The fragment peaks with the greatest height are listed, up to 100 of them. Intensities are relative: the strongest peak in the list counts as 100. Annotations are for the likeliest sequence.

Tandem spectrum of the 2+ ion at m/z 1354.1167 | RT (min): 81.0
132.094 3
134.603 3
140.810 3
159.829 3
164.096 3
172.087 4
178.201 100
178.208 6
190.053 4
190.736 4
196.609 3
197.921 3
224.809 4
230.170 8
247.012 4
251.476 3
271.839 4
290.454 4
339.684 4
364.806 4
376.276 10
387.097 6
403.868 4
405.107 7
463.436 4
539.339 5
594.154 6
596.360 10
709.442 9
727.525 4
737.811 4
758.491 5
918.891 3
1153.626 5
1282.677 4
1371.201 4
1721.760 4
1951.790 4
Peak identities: 190.05 is b1, 230.17 is intact tag, 376.28 is y1, 539.34 is y2, 594.15 is b4, 596.36 is y3, 709.44 is y4, 1153.63 is y8, 1282.68 is y9
Leading candidate: [Acetyl]-M[Oxidation]EC[Carbamidomethyl]DLM[Oxidation]ETDILESLEDLGYK[TMT6plex]
How sure: 0.90
Modifications: acetylation on the N-terminus, oxidation on M1, carbamidomethylation on C3, oxidation on M6 and a TMT 6/10/11-plex tag on K20
Calculated mass: 2706.2165 Da
Bond coverage: 8 of 19
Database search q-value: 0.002
Source protein: Protein FAM98A (Fam98a, Q3TJZ6)
Location: 1-20
Precursor neutral mass: 2706.219 Da

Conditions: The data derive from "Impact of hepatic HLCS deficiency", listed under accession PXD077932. Species: Mus musculus. The sample: run type: fraction series; material: liver; genotype: Hlcs floxed; time: 24 h fasted; tmt mix: eGFP-injected control and iCre-injected Hlcs liver knockout; fraction: 23. Proteolysis: trypsin. The mass spectrometer used was Orbitrap Fusion Lumos, with HCD as the fragmentation method.